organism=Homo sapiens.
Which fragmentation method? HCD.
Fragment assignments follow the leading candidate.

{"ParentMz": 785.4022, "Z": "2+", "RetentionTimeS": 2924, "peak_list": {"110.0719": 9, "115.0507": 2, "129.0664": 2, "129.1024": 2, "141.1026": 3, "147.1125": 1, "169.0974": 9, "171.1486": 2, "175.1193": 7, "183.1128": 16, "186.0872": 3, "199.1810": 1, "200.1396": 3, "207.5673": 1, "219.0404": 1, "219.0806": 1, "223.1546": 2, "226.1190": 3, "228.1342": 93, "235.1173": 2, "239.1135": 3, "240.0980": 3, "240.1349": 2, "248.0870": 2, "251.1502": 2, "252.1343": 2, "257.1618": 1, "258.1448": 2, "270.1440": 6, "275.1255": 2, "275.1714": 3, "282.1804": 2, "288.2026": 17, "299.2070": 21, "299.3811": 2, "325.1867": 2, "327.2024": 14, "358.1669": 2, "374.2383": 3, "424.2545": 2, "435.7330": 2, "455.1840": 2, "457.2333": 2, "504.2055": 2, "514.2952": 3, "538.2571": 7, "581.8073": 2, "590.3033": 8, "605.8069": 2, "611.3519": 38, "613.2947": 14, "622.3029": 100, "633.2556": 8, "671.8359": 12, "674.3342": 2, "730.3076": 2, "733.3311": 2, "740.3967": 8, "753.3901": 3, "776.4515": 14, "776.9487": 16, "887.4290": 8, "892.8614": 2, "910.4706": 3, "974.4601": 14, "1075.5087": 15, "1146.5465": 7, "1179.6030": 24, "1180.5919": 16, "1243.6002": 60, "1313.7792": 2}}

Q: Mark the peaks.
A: 175.1193 y1 +R, 288.2026 y2 +L, 514.2952 y4 +PE, 611.3519 y5 +P, 740.3967 y6 +E, 887.4290 y7 +M(ox), 974.4601 y8 +S, 1075.5087 y9 +T, 538.2571 y9 2+, 1146.5465 y10 +A, 1243.6002 y11 +P, 622.3029 y11 2+, 671.8359 y12 2+ +V, 129.0664 b2 +AG, 228.1342 b3 +V, 327.2024 b4 +V, 424.2545 b5 +P, 1179.6030 y11-CH4SO, 590.3033 y11-CH4SO 2+, 613.2947 y11-H2O 2+, 200.1396 a3, 299.2070 a4, 141.1026 internal PA-CO, 169.0974 internal PA, 252.1343 internal PAT-H2O, 270.1440 internal PAT, 633.2556 internal PATSM(ox)E

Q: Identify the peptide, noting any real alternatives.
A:
#1 AGVVPATSM(ox)EPPELR | 99%

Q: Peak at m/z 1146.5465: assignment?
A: That's y10 at m/z 1146.5465, in other words the last 10 residues (ATSMEPPELR), charge 1+.